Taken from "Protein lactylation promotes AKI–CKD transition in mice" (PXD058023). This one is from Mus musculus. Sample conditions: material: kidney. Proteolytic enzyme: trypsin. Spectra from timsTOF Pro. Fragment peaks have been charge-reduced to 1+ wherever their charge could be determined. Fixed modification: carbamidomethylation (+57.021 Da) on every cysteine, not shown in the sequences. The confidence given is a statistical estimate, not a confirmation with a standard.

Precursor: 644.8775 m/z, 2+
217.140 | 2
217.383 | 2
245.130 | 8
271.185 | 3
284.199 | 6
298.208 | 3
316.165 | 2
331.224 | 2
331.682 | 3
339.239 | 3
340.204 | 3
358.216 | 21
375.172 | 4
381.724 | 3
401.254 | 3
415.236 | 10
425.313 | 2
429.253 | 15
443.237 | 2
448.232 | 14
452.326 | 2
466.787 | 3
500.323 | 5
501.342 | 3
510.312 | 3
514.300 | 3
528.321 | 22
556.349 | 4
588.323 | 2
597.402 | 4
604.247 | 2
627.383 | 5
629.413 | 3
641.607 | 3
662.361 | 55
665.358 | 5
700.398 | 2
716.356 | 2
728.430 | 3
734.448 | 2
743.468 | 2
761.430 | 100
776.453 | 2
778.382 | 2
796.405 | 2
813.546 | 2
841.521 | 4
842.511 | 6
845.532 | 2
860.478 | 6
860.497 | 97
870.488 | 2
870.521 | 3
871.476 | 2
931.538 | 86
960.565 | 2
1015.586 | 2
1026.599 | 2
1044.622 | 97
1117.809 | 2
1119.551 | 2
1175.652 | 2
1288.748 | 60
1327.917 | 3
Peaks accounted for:
m/z 448.232: y3
m/z 662.361: y4
m/z 761.430: y5
m/z 860.497: y6
m/z 931.538: y7
m/z 1044.622: y8
m/z 1175.652: y9
m/z 245.130: b2
m/z 358.216: b3
m/z 429.253: b4
m/z 528.321: b5
m/z 627.383: b6
m/z 841.521: b7
m/z 514.300: y8-NH3^2
m/z 340.204: b3-H2O
m/z 510.312: b5-H2O
m/z 217.140: a2
m/z 401.254: a4
m/z 500.323: a5
m/z 1288.748: precursor
m/z 316.165: int. MLA
m/z 415.236: int. MLAV
Top candidate: LMLAVVK[hydroxyisobutyryl]CIR
Confidence in the match: highly likely, 90%
Not ruled out: none
Formula: C57H105N15O14S2
Precursor error: -0.2 ppm
Cleavages seen: 7 of 9
Residues whose order the peaks leave open: C8-R10